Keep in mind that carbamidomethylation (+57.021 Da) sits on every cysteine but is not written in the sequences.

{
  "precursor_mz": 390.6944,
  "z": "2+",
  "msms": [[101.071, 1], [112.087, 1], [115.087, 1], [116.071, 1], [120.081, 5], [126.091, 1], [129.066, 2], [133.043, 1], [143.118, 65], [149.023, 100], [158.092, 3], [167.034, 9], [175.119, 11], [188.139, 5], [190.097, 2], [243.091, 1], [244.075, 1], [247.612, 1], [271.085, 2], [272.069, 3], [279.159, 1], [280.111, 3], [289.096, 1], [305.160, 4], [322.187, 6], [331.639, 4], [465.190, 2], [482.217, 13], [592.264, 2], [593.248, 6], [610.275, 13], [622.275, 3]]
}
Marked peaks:
175.119 → y1+
322.187 → y2+
482.217 → y3+
610.275 → y5+
158.092 → y1-NH3+
305.160 → y2-NH3+
465.190 → y3-NH3+
593.248 → y5-NH3+
143.118 → a2+
101.071 → int(AG-CO)
129.066 → int(AG)
289.096 → int(AGC)
112.087 → Imm-R-NH3
120.081 → Imm-F
133.043 → Imm-C(cam)
ID: VAAGCFR (98%)
Molecular formula: C33H53N11O9S | Calculated monoisotopic mass: 779.3748 Da | Bond coverage: 4 of 6 | Measured neutral mass: 779.374 Da | Stretches of unproven order: V1-A2, A3-G4

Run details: This sample is of Rattus norvegicus origin. Sample details: method: nanoLC-MS/MS, data-dependent acquisition, label-free. Digest: trypsin.